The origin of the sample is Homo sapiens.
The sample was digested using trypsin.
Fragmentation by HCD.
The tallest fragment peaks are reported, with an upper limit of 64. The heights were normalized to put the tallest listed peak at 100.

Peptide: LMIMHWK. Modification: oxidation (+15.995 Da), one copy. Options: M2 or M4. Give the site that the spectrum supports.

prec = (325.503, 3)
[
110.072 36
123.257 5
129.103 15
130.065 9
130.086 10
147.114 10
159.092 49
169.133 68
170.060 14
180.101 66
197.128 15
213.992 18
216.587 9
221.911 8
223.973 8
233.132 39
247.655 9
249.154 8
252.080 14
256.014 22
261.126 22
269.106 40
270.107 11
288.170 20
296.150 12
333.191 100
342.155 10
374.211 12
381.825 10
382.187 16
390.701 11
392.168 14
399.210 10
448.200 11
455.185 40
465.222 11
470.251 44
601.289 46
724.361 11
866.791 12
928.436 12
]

Compatible with b2 at 261.126, b3 at 374.211 and y4 at 601.289: M2. Not compatible: M4. site: M2 | peptide: LM(ox)IMHWK.

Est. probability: 99%
Fragment annotation: 147.114: y1, 333.191: y2, 470.251: y3, 601.289: y4, 261.126: b2, 374.211: b3, 129.103: y1-H2O, 130.086: y1-NH3, 197.128: b2-CH4SO, 233.132: a2, 269.106: internal MH, 382.187: internal IMH, 392.168: internal M(ox)IM, 455.185: internal MHW, 110.072: H immonium, 159.092: W immonium